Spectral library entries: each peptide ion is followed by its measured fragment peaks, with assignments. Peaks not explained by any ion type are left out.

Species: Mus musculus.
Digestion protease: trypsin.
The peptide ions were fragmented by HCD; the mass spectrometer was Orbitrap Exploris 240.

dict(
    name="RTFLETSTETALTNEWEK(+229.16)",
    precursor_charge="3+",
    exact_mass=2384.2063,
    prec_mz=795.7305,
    msms={376.270: (100, "y1"), 230.166: (69, "intact tag"), 505.310: (67, "y2"), 691.387: (58, "y3"), 1065.503: (28, "b9"), 647.341: (25, "b5"), 1209.587: (23, "a11"), 1237.586: (22, "b11"), 748.386: (21, "b6"), 835.416: (19, "b7"), 936.467: (17, "b8"), 934.468: (16, "y5"), 820.427: (16, "y4"), 159.089: (15, "Imm-W"), 1035.516: (14, "y6"), 216.094: (13, "int. TN"), 1166.552: (12, "b10"), 487.299: (11, "y2-H2O"), 817.403: (11, "b7-H2O"), 1037.507: (10, "a9"), 802.415: (10, "y4-H2O")}
)
Estimated probability: 99%

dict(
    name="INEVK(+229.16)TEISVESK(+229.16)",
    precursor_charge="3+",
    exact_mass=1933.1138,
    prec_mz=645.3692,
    msms={778.437: (100, "y5"), 463.300: (96, "y2"), 592.341: (92, "y3"), 230.167: (56, "intact tag"), 691.407: (42, "y4"), 891.520: (34, "y6"), 376.270: (32, "y1"), 228.131: (32, "b2"), 588.346: (29, "int. K(+229.16)TE"), 244.089: (27, "int. NE"), 687.411: (23, "int. EVK(+229.16)T"), 574.331: (22, "y3-H2O"), 357.171: (19, "b3"), 183.110: (18, "int. IS-H2O"), 700.405: (16, "int. NEVK(+229.16)"), 201.120: (14, "int. IS"), 231.094: (13, "int. TE"), 558.372: (13, "int. VK(+229.16)T"), 226.079: (11, "int. NE-H2O"), 211.104: (11, "b2-NH3"), 911.004: (10, "y12²⁺"), 813.490: (9, "b5"), 459.307: (9, "int. K(+229.16)T"), 739.931: (8, "y9²⁺")}
)
Estimated probability: 99%

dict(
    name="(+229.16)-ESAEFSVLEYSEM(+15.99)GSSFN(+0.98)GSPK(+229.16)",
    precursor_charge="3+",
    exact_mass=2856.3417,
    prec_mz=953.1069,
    msms={473.321: (100, "y2"), 880.409: (70, "b6"), 979.478: (65, "b7"), 617.373: (54, "y4"), 646.314: (53, "b4"), 862.399: (45, "b6-H2O"), 793.380: (37, "b5"), 1221.598: (36, "b9"), 230.166: (36, "intact tag"), 732.397: (31, "y5"), 136.074: (29, "Imm-Y"), 1092.558: (27, "b8"), 961.464: (27, "b7-H2O"), 879.464: (24, "y6"), 376.270: (23, "y1"), 966.491: (18, "y7"), 120.079: (17, "Imm-F"), 951.482: (15, "a7"), 560.352: (14, "y3"), 1110.540: (14, "y9"), 517.274: (13, "b3"), 243.130: (11, "int. LE"), 1053.526: (10, "y8"), 359.207: (8, "b1"), 1193.587: (7, "y10-CH4SO"), 205.061: (7, "int. M(+15.99)G"), 599.363: (7, "y4-H2O"), 1384.666: (7, "b10"), 618.320: (5, "a4"), 714.388: (5, "y5-H2O")}
)
Estimated probability: 99%